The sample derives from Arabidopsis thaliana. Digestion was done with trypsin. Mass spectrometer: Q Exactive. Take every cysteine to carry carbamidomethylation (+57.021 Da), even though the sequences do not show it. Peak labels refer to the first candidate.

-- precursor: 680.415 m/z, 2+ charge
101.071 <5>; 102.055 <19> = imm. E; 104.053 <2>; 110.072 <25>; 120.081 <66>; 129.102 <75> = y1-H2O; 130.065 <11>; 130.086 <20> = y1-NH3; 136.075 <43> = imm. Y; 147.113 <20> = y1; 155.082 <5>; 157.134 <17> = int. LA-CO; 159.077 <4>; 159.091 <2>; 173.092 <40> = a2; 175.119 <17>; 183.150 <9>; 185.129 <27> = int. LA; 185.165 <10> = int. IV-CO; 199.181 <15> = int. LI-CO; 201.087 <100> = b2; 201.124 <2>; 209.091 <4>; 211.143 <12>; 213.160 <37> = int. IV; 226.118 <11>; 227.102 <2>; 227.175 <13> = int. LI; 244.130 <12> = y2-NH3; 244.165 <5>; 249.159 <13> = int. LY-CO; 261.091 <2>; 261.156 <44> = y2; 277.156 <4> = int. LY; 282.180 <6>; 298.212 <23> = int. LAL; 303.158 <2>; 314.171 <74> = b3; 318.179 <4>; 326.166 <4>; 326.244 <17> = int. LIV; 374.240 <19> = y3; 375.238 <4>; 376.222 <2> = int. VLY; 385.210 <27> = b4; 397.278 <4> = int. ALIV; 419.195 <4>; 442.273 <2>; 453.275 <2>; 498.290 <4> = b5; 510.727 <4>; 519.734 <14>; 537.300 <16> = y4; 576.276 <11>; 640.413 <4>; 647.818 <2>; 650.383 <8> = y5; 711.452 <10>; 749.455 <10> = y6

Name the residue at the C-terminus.
K = lysine.

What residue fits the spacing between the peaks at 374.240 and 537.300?
For a gap of 163.060, the match is tyrosine (Y), with residue mass 163.063.

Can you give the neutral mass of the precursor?
1358.815 Da, obtained as 2 × (m/z − 1.00728).

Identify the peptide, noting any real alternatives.
  AELALIVLYLNK | near certain

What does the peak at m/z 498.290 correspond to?
The peak at m/z 498.290 is b5: the first 5 residues (AELAL), charge 1+.

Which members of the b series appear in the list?
b2, b3, b4 and b5.